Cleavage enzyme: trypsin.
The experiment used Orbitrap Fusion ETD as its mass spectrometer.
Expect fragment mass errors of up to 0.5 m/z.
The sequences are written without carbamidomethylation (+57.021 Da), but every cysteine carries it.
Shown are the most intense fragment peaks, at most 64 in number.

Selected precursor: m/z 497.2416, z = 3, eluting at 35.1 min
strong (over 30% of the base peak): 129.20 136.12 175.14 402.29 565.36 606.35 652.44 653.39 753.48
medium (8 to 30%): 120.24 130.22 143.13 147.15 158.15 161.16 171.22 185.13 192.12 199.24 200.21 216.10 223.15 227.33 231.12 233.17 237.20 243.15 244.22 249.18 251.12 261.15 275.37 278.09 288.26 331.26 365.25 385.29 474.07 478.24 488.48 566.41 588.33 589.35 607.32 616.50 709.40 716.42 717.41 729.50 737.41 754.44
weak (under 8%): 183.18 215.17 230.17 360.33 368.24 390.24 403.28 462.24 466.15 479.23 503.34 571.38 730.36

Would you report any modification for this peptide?
Modifications to report: none.

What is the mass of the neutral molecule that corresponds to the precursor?
(m/z − 1.00728) × 3 = 1488.703 Da.

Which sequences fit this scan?
KFTNDMTSYNLR
Estimated confidence: confident, 99%

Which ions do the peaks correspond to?
175.14	y1+ +R
288.26	y2+ +L
402.29	y3+ +N
565.36	y4+ +Y
652.44	y5+ +S
753.48	y6+ +T
606.35	b5+
737.41	b6+ +M
158.15	y1-NH3+
385.29	y3-NH3+
368.24	y6-H2O++
588.33	b5-H2O+
589.35	b5-NH3+
120.24	immonium F
136.12	immonium Y
403.28	y3+ isotope
566.41	y4+ isotope
607.32	b5+ isotope
653.39	y5+ isotope
754.44	y6+ isotope

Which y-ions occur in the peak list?
y1, y2, y3, y4, y5 and y6.